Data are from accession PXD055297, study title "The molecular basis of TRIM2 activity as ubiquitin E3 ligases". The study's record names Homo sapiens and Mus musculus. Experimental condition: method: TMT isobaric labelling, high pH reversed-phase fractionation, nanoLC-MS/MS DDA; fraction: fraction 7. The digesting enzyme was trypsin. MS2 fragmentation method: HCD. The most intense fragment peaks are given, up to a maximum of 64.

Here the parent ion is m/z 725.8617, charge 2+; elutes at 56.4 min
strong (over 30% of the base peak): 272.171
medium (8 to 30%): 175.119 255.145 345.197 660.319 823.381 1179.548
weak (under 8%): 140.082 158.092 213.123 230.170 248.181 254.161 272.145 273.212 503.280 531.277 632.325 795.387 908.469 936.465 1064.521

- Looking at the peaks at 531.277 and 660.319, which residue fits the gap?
  Taking the difference yields 129.042, in agreement with glutamate (E), residue mass 129.043.

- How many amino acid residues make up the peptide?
  Residue count: 9.

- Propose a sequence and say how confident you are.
  (+229.16)-DWEYIQDPR
Chance of being right: 99%

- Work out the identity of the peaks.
  158.092 = y1-NH3 | 175.119 = y1 | 230.170 = tag ion | 254.161 = y2-H2O | 255.145 = y2-NH3 | 272.171 = y2 | 345.197 = b1 | 503.280 = a2 | 531.277 = b2 | 632.325 = a3 | 660.319 = b3 | 795.387 = a4 | 823.381 = b4 | 908.469 = a5 | 936.465 = b5 | 1064.521 = b6 | 1179.548 = b7